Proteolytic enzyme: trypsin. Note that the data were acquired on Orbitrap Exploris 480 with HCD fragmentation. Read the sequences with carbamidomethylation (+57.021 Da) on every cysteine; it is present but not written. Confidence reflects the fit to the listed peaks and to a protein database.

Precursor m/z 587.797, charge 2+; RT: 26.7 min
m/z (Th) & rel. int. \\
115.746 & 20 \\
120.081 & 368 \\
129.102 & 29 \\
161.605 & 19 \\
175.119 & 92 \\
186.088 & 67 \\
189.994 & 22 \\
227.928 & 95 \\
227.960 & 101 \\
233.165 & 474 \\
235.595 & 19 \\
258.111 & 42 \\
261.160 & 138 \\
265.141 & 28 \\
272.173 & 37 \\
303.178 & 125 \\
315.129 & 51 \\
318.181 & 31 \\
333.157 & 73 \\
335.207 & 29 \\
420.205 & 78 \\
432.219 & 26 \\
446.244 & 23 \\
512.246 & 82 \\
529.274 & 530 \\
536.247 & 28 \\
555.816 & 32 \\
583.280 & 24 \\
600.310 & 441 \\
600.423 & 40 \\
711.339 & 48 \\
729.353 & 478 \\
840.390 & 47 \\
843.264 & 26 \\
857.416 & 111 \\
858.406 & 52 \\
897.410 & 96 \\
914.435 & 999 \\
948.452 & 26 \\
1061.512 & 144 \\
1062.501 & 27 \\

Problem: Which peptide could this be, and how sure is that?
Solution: LFGQEAPEQR
Chance of being right: 99%
Other contenders: nothing close

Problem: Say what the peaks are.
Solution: 175.119 is y1 | 303.178 is y2 | 432.219 is y3 | 529.274 is y4 | 600.310 is y5 | 729.353 is y6 | 857.416 is y7 | 914.435 is y8 | 1061.512 is y9 | 261.160 is b2 | 318.181 is b3 | 446.244 is b4 | 512.246 is y4-17 | 583.280 is y5-17 | 711.339 is y6-18 | 840.390 is y7-17 | 420.205 is y7-18^2 | 897.410 is y8-17 | 233.165 is a2 | 186.088 is internal-GQ | 258.111 is internal-QE | 315.129 is internal-GQE | 333.157 is internal-FGQ | 120.081 is imm(F)

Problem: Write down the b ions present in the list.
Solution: b2, b3 and b4.

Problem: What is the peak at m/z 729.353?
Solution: m/z 729.353 is identified as y6, representing the last 6 residues (EAPEQR), charge 1+.

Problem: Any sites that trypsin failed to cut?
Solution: None were missed.